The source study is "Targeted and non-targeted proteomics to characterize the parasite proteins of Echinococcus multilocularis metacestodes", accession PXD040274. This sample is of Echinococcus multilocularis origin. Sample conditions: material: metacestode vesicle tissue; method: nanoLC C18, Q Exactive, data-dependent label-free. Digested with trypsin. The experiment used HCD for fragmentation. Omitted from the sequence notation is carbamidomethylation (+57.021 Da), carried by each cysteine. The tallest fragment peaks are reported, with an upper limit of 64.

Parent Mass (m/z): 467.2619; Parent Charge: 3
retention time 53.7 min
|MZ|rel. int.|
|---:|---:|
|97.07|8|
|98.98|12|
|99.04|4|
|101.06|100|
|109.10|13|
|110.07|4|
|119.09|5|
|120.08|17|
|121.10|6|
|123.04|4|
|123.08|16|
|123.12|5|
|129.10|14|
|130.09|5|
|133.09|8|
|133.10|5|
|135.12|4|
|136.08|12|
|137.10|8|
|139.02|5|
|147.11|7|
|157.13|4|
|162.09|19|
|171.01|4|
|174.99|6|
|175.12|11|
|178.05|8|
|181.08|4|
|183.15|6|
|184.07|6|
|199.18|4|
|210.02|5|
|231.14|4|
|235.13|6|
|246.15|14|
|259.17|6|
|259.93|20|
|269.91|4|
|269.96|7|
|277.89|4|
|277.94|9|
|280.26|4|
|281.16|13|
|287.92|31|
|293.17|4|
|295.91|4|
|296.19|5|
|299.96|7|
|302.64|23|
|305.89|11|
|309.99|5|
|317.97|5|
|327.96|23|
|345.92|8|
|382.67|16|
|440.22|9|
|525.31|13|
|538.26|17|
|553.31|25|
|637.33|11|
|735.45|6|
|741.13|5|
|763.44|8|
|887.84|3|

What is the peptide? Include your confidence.
RPEGIPLVYEAR
Assignment confidence: confident, 99%

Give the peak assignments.
136.08: Imm-Y | 175.12: y1 | 246.15: y2 | 440.22: b4 | 525.31: a5 | 538.26: y4 | 553.31: b5 | 637.33: y5 | 735.45: a7 | 763.44: b7

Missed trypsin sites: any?
None were missed.

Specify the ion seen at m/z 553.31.
The peak at m/z 553.31 belongs to b5, i.e. the first 5 residues (RPEGI), charge 1+.

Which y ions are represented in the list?
y1, y2, y4 and y5.

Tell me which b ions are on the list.
b4, b5 and b7.